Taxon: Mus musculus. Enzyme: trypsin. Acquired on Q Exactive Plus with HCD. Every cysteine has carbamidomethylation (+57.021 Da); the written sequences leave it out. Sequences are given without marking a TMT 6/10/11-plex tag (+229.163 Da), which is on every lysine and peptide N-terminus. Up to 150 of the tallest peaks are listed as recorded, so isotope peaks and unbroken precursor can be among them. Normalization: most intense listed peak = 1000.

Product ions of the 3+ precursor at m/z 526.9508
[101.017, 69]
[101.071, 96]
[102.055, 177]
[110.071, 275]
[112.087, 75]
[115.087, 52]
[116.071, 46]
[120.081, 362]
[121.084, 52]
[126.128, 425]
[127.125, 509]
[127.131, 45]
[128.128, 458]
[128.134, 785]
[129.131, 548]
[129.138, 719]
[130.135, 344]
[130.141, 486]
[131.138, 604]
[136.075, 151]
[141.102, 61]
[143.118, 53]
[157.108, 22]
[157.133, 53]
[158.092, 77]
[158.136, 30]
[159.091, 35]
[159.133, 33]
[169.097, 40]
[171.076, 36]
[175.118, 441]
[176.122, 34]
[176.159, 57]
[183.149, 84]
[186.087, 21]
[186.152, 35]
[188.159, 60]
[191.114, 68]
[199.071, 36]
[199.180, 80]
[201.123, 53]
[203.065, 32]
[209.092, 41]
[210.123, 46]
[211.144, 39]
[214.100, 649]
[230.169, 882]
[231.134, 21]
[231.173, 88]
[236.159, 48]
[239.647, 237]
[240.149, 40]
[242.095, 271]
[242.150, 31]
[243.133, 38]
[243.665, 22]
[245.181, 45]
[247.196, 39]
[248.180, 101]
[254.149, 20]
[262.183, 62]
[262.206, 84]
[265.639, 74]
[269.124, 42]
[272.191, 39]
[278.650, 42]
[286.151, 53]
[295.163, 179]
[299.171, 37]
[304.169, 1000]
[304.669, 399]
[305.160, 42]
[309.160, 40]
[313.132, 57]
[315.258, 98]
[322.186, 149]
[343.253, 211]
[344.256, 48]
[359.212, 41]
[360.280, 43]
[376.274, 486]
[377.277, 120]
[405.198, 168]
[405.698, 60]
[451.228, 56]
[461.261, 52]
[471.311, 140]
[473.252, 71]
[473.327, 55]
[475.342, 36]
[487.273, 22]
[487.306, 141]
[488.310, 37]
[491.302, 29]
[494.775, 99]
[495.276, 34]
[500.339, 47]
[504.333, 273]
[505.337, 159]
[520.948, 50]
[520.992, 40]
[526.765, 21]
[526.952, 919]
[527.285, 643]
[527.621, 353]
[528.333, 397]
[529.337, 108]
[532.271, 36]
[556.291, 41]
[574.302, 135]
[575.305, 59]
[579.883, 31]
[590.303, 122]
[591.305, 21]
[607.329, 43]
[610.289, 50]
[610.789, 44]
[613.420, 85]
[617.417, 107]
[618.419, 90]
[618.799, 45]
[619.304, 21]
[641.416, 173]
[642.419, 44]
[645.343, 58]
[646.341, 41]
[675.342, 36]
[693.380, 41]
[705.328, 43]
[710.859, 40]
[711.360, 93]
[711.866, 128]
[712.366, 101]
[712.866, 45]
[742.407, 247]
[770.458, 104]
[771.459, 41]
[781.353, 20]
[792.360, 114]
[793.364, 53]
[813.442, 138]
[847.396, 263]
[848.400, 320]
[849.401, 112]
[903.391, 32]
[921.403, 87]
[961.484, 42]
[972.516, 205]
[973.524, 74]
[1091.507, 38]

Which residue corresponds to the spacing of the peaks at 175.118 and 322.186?
It works out to 147.068, which fits phenylalanine (F) (residue mass 147.068).

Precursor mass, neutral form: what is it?
1577.831 Da, the result of (m/z minus 1.00728) times 3.

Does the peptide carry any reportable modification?
No modifications to list.

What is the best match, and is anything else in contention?
1. LQGLESDERFR, firm

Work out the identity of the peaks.
101.071 is imm(Q); 102.055 is imm(E); 112.087 is imm(R-NH3); 120.081 is imm(F); 121.084 is imm(F) M+1; 126.128 is reporter; 127.125 is reporter; 127.131 is reporter; 128.128 is reporter; 128.134 is reporter; 129.131 is reporter; 129.138 is reporter; 130.135 is reporter; 130.141 is reporter; 131.138 is reporter; 157.108 is y1-H2O; 158.092 is y1-NH3; 175.118 is y1; 176.122 is y1 M+1; 230.169 is tag ion; 231.134 is y3-NH3++; 231.173 is tag ion M+1; 239.647 is y3++; 240.149 is y3++ M+1; 295.163 is y4-H2O++; 299.171 is internal QGL; 304.169 is y4++; 304.669 is y4++ M+1; 305.160 is y2-NH3; 315.258 is a1; 322.186 is y2; 343.253 is b1; 344.256 is b1 M+1; 405.198 is y6++; 405.698 is y6++ M+1; 461.261 is y3-NH3; 471.311 is b2; 500.339 is a3; 520.948 is parent-H2O+++; 526.952 is parent+++; 527.285 is parent+++ M+1; 527.621 is parent+++ M+2; 590.303 is y4-NH3; 591.305 is y4-NH3 M+1; 607.329 is y4; 610.289 is y10-NH3++; 610.789 is y10-NH3++ M+1; 613.420 is a4; 618.799 is y10++; 619.304 is y10++ M+1; 641.416 is b4; 642.419 is b4 M+1; 705.328 is y5-NH3; 770.458 is b5; 771.459 is b5 M+1; 792.360 is y6-NH3; 793.364 is y6-NH3 M+1; 921.403 is y7-NH3; 972.516 is b7; 973.524 is b7 M+1; 1091.507 is y9-NH3

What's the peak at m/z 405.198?
m/z 405.198 is labelled y6++, which refers to the last 6 residues (SDERFR), charge 2+.

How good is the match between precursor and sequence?
Compared with the calculated m/z (526.9528), the error amounts to -3.7 ppm.

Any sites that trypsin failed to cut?
Missed after R9; count 1.

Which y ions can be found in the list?
y1, y2, y3, y4, y6 and y10.